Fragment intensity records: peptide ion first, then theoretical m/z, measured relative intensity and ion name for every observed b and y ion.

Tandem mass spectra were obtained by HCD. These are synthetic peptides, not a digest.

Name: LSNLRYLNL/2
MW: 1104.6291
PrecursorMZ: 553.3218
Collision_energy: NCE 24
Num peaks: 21
132.102 22 y1
201.123 48 b2
246.145 85 y2
292.679 1 b5^2+
315.166 14 b3
359.229 7 y3
374.211 5 b6^2+
428.250 6 b4
430.753 11 b7^2+
453.264 8 y7^2+
487.775 61 b8^2+
496.780 8 y8^2+
522.292 13 y4
584.352 24 b5
678.393 31 y5
747.415 21 b6
791.477 19 y6
860.499 100 b7
905.520 64 y7
974.542 38 b8
992.552 48 y8

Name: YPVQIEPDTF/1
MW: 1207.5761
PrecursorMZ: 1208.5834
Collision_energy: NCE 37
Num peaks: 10
166.086 9 y1
261.123 96 b2
267.134 21 y2
360.192 56 b3
382.161 3 y3
479.214 16 y4
488.250 100 b4
601.334 10 b5
608.256 1 y5
730.377 3 b6

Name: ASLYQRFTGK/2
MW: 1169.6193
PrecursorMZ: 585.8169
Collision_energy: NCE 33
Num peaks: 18
147.113 28 y1
159.076 15 b2
204.134 30 y2
272.160 7 b3
305.182 10 y3
450.240 30 y7^2+
452.250 5 y4
506.782 33 y8^2+
550.298 38 y9^2+
608.352 19 y5
719.383 21 b6
736.410 51 y6
866.452 10 b7
899.473 100 y7
967.500 13 b8
1012.557 28 y8
1024.521 14 b9
1099.589 10 y9